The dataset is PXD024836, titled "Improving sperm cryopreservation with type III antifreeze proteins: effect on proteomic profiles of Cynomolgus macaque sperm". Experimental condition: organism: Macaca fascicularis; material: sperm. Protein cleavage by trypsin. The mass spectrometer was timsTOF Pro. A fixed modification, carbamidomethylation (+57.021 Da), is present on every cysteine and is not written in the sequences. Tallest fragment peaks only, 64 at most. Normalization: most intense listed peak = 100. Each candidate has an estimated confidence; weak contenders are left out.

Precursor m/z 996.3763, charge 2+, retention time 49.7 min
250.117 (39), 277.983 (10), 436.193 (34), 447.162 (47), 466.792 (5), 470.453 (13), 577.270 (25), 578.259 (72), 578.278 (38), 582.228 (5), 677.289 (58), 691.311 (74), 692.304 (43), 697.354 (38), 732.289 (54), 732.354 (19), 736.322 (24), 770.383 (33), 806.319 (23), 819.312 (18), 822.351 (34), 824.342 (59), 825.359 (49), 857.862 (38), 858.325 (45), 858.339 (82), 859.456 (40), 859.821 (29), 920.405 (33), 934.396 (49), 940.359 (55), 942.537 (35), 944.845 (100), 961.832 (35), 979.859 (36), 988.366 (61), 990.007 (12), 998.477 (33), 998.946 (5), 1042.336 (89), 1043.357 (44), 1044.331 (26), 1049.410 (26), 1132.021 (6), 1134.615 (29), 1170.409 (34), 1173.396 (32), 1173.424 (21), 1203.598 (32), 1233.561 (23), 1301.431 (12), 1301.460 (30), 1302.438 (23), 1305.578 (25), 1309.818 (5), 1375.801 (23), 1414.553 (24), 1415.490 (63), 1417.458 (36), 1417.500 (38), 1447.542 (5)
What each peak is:
  1042.336 y7
  1170.409 y8 +Q
  1301.460 y9 +M
  1415.490 y10 +N
  577.270 b4
  691.311 b5 +N
  822.351 b6 +M
  447.162 b3-NH3
  250.117 a2
  436.193 a3
Peptide candidates:
1. NYWINMQDCWNCCK (confidence 90%)
Chemical formula: C84H118N24O25S4
Theoretical neutral mass: 1990.7583 Da
Precursor mass error: -10.2 ppm
Intensity explained: 22%
Observed mass: 1990.738 Da
Residues whose order the peaks leave open: N1-I4, D8-K14